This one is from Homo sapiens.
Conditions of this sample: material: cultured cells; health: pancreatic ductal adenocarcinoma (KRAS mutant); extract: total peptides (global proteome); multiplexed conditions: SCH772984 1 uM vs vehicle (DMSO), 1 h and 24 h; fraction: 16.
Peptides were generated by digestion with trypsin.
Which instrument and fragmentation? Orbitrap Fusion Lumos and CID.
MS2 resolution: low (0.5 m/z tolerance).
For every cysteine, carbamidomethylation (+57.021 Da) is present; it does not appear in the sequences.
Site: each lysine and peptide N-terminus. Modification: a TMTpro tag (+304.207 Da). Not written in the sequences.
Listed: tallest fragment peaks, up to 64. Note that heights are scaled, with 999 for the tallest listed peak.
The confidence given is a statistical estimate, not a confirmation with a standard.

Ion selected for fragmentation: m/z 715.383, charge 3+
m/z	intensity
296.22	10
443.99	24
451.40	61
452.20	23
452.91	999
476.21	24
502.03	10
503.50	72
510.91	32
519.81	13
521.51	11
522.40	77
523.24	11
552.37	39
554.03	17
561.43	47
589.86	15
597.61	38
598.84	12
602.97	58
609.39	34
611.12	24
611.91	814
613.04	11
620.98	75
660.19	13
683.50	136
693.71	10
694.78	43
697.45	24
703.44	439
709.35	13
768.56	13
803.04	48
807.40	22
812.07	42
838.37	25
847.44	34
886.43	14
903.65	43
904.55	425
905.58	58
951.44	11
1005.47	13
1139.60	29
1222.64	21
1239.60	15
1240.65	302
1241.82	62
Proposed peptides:
1) SATDGNTSTTPPTSAK (0.99)
Modified residues: only the fixed ones; Chemical formula: C77[13C]14H152N20[15N]4O34; Explained intensity: 75%; Bond coverage: 7 of 15; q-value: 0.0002; Taxon: Homo sapiens; Stretches of unproven order: S1-T7, S8-T9, P12-T13
Fragment matches:
451.40,y1
522.40,y2
609.39,y3
807.40,y5
904.55,y6
452.91,y6++
503.50,y7++
597.61,y9++
1139.60,b9
1240.65,b10
620.98,b10++
812.07,b14++
847.44,b15++
510.91,b8-H2O++
561.43,b9-H2O++
1222.64,b10-H2O
611.91,b10-H2O++
803.04,b14-H2O++
452.20,y1 isotope
523.24,y2 isotope
905.58,y6 isotope
1241.82,b10 isotope